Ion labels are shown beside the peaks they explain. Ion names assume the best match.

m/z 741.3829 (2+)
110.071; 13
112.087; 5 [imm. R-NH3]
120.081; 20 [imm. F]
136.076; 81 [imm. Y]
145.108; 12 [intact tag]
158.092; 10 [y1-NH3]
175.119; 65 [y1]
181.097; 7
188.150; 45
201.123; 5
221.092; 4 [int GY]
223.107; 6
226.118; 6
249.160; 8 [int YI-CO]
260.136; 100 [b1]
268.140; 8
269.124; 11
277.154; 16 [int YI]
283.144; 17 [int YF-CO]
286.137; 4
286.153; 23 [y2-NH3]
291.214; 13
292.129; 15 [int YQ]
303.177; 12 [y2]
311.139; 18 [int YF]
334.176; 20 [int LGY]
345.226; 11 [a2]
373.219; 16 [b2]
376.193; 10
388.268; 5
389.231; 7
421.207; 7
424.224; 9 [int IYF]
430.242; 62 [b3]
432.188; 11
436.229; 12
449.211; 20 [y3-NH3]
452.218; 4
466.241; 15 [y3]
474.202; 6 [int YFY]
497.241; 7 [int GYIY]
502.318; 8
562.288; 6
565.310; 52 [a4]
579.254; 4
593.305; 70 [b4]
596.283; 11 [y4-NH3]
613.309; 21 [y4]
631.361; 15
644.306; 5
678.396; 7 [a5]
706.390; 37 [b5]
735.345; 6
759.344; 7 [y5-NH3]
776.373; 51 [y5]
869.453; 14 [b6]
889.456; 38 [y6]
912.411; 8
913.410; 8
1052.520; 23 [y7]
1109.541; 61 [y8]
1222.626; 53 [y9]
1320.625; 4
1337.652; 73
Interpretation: (itraq4)-DLGYIYFYQR, firm
Modified residues: an iTRAQ 4-plex tag on the N-terminus
Molecular formula: C69[13C]3H100N15[15N]O18
Theoretical neutral mass: 1480.7473 Da
Precursor error: +2.7 ppm
Intensity explained: 77%
Cleavages seen: 9 of 9
Protein: Ubiquitin carboxyl-terminal hydrolase 5 (Usp5, P56399)
Residues: 846-855

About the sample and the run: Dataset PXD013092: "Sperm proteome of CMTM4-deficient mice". The sample comes from Mus musculus. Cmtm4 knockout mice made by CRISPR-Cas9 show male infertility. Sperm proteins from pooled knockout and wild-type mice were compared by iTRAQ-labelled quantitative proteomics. Experimental condition: material: sperm; itraq mix: Cmtm4 knockout and wild type. Proteins were proteolysed with trypsin. Data acquired on Q Exactive.